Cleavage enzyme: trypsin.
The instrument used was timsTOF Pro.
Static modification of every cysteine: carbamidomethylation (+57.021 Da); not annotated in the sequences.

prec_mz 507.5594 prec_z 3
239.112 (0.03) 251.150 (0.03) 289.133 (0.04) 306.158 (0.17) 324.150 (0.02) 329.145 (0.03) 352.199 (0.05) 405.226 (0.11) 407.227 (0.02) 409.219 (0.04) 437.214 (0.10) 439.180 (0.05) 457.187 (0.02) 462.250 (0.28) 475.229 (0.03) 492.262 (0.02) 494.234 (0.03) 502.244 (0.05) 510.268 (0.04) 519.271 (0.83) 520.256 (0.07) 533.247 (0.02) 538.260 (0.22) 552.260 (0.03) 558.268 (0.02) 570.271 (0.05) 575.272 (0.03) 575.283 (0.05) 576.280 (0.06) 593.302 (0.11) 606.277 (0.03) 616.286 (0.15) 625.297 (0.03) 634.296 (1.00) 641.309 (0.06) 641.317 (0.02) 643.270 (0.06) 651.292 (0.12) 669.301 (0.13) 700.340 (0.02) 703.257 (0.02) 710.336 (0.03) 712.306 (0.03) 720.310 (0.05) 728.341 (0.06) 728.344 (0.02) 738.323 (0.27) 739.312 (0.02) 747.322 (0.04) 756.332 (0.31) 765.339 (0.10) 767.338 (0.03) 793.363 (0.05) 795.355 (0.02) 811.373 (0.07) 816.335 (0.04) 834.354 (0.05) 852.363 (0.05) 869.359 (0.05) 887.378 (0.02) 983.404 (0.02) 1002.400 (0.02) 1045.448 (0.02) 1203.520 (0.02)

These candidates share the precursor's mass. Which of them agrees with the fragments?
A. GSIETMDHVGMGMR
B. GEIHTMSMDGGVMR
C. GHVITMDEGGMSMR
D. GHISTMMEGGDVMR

Select B (GEIHTMSMDGGVMR). Count of matched b and y ions: 1 for A, 14 for B, 1 for C and 5 for D.

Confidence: 0.99
Peak assignments:
- 306.158: y2
- 405.226: y3
- 462.250: y4
- 519.271: y5
- 634.296: y6
- 765.339: y7
- 852.363: y8
- 983.404: y9
- 437.214: b4
- 538.260: b5
- 669.301: b6
- 756.332: b7
- 887.378: b8
- 1002.400: b9
- 289.133: y2-NH3
- 502.244: y5-NH3
- 616.286: y6-H2O
- 747.322: y7-H2O
- 834.354: y8-H2O
- 1203.520: y11-H2O
- 520.256: b5-H2O
- 651.292: b6-H2O
- 738.323: b7-H2O
- 869.359: b8-H2O
- 409.219: a4
- 510.268: a5
- 641.309: a6
- 728.341: a7
- 239.112: internal HT
- 251.150: internal IH
- 329.145: internal DGGV
- 352.199: internal IHT
- 457.187: internal HTMS